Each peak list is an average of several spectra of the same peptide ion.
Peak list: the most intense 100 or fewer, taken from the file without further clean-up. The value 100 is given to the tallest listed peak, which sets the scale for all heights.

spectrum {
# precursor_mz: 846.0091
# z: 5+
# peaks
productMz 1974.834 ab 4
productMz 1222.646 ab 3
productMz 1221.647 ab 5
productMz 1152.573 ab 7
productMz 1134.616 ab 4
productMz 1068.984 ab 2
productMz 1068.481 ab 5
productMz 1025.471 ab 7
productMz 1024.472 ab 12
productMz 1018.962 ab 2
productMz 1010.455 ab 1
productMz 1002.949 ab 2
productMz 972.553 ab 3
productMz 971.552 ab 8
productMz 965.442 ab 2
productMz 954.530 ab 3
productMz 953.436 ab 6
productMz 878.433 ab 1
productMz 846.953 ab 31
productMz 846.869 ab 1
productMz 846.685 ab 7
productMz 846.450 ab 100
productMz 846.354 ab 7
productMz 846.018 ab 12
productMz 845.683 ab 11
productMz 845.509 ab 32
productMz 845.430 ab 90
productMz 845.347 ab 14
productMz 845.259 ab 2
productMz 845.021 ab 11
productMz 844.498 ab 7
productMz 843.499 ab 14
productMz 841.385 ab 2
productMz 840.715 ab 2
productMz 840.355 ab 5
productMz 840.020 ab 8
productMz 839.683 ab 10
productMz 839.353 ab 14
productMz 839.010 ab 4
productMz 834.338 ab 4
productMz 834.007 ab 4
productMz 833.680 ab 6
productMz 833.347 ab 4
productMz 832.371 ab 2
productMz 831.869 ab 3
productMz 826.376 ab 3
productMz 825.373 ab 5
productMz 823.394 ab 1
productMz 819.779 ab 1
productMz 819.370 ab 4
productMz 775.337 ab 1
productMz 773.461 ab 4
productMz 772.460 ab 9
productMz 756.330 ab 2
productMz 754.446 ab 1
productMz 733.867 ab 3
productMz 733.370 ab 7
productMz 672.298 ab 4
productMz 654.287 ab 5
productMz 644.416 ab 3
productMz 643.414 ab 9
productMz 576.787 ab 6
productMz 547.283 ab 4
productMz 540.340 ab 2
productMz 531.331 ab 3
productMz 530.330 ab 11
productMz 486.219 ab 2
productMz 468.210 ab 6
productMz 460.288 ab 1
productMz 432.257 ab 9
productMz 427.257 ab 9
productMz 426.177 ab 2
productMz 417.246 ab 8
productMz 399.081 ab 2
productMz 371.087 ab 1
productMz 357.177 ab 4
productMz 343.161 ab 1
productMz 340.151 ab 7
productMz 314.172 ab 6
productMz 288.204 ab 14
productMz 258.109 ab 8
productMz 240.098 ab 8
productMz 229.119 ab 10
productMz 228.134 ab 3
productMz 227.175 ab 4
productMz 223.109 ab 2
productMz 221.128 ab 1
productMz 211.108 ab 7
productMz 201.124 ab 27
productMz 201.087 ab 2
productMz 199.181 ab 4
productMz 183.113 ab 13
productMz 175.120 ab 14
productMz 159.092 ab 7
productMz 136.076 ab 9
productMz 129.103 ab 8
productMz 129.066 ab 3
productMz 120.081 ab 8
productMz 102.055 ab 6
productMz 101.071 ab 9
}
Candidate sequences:
1. AHISDTSVIVKM(+15.99)DNSRDLNM(+15.99)DC(+57.02)IIAEIKAQYDDVASR [90%]
Modified residues: oxidation on M12, oxidation on M20 and carbamidomethylation on C22
Monoisotopic mass: 4225.0090 Da
Intensity explained: 18%
Bond coverage: 8 of 36
Species: Homo sapiens
Marked peaks: 175.120 = y1, 1024.472 = y9, 846.018 = parent 5+, 136.076 = imm Y, 427.257 = int IIAE, 432.257 = y4, 101.071 = imm Q, 1152.573 = y10, 733.370 = y13 2+, 1025.471 = y9 M+1, 576.787 = y10 2+, 468.210 = y8-H2O 2+, 102.055 = imm E, 953.436 = y8, 314.172 = int IAE, 825.373 = y7, 547.283 = y5, 1134.616 = b11-NH3, 826.376 = y7 M+1, 733.867 = y13 2+ M+1, 343.161 = int DLN

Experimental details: The sample was obtained from Homo sapiens. Which fragmentation method? HCD.